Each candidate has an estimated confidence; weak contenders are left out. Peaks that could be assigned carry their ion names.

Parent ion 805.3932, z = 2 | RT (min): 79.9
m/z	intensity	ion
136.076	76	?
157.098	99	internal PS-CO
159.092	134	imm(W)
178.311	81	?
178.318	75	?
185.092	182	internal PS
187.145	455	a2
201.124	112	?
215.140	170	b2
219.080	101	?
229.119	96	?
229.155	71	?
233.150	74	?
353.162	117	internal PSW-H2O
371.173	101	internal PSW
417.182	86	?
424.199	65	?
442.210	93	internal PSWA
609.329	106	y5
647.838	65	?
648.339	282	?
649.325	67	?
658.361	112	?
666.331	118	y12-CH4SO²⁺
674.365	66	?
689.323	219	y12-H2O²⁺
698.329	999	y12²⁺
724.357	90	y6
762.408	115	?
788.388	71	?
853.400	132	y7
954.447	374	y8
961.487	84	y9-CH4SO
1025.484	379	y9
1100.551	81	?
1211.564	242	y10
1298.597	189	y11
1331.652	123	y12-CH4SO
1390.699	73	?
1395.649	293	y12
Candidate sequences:
1. TLPSWATEDTM(ox)TKL (confidence 99%)
PTMs: oxidation on M11; Formula: C70H112N16O25S; Mass error: +0.8 ppm; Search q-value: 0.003; Neutral mass: 1608.772 Da; Order taken from the database: T1-L2, T10-L14

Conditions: Sample from Homo sapiens. Recorded for this sample: method: Orbitrap Fusion Lumos, chymotrypsin digest, EThcD. Peptides were produced with chymotrypsin as the protease. Note that fragmentation was by HCD.